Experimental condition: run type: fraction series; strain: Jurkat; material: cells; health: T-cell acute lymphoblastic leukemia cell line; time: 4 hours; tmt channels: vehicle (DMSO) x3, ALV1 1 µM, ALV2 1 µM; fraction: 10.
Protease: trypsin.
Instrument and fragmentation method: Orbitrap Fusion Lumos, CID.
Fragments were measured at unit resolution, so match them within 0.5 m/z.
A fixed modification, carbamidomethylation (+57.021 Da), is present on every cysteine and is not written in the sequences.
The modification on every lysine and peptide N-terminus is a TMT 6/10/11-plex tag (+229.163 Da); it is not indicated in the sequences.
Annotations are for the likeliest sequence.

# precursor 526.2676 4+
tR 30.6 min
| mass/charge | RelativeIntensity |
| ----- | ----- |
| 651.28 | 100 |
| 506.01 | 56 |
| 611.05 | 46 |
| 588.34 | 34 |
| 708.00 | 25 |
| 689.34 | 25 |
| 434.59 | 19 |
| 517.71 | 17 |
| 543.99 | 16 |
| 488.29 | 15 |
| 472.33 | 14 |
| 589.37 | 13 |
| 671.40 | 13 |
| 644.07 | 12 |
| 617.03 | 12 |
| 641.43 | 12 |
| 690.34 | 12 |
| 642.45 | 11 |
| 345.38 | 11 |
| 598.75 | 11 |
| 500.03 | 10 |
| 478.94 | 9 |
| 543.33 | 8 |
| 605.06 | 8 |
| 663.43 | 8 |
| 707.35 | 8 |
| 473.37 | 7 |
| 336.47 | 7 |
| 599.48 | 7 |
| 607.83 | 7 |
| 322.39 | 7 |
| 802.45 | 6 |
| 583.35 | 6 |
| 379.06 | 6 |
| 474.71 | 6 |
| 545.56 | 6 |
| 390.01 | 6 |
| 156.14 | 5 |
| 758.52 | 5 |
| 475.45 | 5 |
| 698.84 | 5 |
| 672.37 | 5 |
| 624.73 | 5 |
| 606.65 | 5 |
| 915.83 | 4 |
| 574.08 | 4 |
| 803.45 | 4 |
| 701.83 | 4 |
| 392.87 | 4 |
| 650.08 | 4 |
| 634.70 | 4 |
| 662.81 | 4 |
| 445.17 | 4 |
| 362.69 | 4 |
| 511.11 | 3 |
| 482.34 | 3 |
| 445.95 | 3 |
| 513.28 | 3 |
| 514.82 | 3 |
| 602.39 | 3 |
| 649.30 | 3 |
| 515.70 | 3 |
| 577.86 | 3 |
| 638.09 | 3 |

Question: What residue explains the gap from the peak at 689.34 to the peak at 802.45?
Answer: A residue mass of 113.08, that of leucine or isoleucine (L/I), matches the observed gap of 113.11.

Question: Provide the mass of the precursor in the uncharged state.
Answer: In daltons, 2101.041, from (m/z − 1.00728) × 4.

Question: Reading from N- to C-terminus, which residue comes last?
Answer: The residue is histidine (H).

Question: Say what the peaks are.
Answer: y1 at 156.14, b1 or b4(2+) at 345.38, y12(3+) at 434.59, y13(3+) at 472.33, b11(3+) at 488.29, y14(3+) at 506.01, y10(2+) at 543.33, b8(2+) at 577.86, b3 at 588.34, b3 iso1 at 589.37, b15(3+) at 617.03, y6 at 641.43, y12(2+) at 651.28, b4-H2O at 671.40, b4 at 689.34, b4 iso1 at 690.34, b5 at 802.45

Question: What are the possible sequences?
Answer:
1. DQDTLSQHGIHDGLTVH: 99%

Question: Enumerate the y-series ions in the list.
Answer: y1, y6, y10, y12, y13 and y14.

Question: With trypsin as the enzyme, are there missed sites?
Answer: The peptide contains none.

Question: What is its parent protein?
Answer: Ubiquilin-1 (UBQLN1, Q9UMX0), residues 87 to 103.

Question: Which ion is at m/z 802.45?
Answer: The signal at m/z 802.45 corresponds to b5, namely the first 5 residues (DQDTL), charge 1+.